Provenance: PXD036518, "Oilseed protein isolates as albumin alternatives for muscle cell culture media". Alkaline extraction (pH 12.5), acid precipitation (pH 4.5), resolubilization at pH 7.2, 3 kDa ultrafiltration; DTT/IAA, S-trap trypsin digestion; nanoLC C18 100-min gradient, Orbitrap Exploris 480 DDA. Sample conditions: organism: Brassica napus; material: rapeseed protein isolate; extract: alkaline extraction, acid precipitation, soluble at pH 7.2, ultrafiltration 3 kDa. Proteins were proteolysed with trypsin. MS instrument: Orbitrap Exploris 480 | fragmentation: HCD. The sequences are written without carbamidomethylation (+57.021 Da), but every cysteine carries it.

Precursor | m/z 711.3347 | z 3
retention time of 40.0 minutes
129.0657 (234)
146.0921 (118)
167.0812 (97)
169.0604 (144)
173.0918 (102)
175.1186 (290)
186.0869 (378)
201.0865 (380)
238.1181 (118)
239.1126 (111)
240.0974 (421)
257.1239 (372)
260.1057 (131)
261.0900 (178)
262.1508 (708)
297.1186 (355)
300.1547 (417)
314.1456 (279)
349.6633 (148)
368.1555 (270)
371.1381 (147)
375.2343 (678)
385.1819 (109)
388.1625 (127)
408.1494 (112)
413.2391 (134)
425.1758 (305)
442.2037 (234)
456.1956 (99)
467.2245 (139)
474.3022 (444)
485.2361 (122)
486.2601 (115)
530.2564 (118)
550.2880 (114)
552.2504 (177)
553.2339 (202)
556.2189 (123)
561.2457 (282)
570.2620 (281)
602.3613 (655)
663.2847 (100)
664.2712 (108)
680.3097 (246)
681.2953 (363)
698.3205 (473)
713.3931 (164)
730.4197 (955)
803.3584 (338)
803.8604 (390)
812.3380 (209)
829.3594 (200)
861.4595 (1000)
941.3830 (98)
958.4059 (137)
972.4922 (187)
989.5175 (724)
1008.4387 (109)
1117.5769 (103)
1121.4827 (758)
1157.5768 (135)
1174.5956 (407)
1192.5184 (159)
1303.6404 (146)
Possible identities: {"QQQGQQMQ(deam)GQQMQQVISR": 0.99}
Modifications: deamidation on Q8
Chemical formula: C84H142N30O31S2
Monoisotopic mass: 2130.9899 Da
Bond coverage: 16 of 17
Precursor neutral mass: 2130.982 Da
Order not shown by the fragments: none
Peaks accounted for:
  175.1186 y1+
  262.1508 y2+
  375.2343 y3+
  474.3022 y4+
  602.3613 y5+
  730.4197 y6+
  861.4595 y7+
  989.5175 y8+
  1117.5769 y9+
  1174.5956 y10+
  1303.6404 y11+
  257.1239 b2+
  385.1819 b3+
  442.2037 b4+
  570.2620 b5+
  698.3205 b6+
  829.3594 b7+
  958.4059 b8+
  713.3931 y6-NH3+
  972.4922 y8-NH3+
  486.2601 y8-H2O++
  550.2880 y9-H2O++
  1157.5768 y10-NH3+
  239.1126 b2-H2O+
  240.0974 b2-NH3+
  368.1555 b3-NH3+
  425.1758 b4-NH3+
  552.2504 b5-H2O+
  553.2339 b5-NH3+
  680.3097 b6-H2O+
  681.2953 b6-NH3+
  812.3380 b7-NH3+
  941.3830 b8-NH3+
  186.0869 int(QG)
  260.1057 int(QM)
  261.0900 int(MQ(deam))
  314.1456 int(QQG)
  388.1625 int(QQM)